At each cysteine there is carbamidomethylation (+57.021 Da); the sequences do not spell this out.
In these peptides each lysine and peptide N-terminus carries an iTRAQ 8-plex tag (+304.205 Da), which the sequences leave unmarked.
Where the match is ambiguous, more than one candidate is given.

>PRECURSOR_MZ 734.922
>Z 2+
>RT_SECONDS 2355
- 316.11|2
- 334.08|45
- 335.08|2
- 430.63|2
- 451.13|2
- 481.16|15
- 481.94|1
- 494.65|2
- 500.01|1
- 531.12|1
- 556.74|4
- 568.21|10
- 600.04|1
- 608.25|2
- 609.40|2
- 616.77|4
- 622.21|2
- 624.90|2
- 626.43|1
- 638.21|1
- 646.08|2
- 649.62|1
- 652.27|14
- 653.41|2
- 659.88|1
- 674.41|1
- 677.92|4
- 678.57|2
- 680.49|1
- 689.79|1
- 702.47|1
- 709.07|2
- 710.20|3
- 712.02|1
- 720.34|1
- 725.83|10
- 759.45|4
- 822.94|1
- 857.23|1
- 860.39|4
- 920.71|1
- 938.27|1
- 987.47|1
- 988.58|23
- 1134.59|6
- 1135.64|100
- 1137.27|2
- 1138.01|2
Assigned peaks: 1135.64 b7 | 334.08 y3 | 988.58 b6 | 481.16 y4 | 725.83 precursor-18^2 | 759.45 b4 | 860.39 b5 | 710.20 y6
Candidate: LIDLTQFPAF
Reliability: 99%
Chemical formula: C64[13C]7H109N14[15N]O18
Intensity explained: 69%
Bond coverage: 4 of 9
Peptide ends: one end was not made by the enzyme
Stretches of unproven order: L1-L4, P8-F10

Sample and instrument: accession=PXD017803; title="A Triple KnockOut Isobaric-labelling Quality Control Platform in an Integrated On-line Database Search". organism=Saccharomyces cerevisiae. Digestion was done with trypsin. These are CID spectra. The fragment scans are low resolution (about ±0.5 m/z).